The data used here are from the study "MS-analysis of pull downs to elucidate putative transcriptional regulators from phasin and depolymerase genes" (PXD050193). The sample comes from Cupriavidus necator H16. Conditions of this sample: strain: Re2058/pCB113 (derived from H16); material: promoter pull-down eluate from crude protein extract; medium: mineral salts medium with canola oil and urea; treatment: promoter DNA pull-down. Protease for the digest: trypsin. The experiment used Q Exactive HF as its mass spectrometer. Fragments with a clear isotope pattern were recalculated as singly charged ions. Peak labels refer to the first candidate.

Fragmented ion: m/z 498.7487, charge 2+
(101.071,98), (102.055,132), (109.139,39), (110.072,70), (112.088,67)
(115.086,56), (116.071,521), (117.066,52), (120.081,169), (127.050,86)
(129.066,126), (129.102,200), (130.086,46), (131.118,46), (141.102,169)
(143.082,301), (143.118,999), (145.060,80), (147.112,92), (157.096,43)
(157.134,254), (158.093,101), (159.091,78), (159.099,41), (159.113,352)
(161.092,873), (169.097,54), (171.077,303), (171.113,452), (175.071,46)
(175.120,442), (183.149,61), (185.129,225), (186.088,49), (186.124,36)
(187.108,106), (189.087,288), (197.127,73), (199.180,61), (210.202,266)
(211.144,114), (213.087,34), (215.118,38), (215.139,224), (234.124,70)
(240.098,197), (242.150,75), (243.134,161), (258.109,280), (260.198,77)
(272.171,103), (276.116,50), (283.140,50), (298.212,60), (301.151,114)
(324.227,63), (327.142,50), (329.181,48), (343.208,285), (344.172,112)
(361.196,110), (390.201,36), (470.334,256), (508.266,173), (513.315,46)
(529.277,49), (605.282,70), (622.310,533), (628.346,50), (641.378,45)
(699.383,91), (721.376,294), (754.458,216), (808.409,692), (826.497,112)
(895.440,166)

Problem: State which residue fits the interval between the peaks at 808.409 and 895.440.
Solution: It works out to 87.031, which fits serine (S) (residue mass 87.032).

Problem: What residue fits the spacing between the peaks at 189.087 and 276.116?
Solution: A gap of 87.029 fits serine (S), residue mass 87.032.

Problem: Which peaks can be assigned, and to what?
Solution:
| m/z | ion |
|---|---|
| 175.120 | y1 |
| 361.196 | y2 |
| 508.266 | y3 |
| 622.310 | y4 |
| 721.376 | y5 |
| 808.409 | y6 |
| 895.440 | y7 |
| 189.087 | b2 |
| 276.116 | b3 |
| 158.093 | y1-NH3 |
| 344.172 | y2-NH3 |
| 605.282 | y4-NH3 |
| 171.077 | b2-H2O |
| 258.109 | b3-H2O |
| 161.092 | a2 |
| 283.140 | int(SVN-H2O) |
| 301.151 | int(SVN) |
| 112.088 | R-NH3 immonium |
| 120.081 | F immonium |
| 159.091 | W immonium |

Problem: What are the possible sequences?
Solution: TSSVNFWR
Match probability: 99%

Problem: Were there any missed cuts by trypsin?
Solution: Zero missed sites.

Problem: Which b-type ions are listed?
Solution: b2 and b3.

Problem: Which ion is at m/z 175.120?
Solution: The peak at m/z 175.120 is y1: the last residue (R), charge 1+.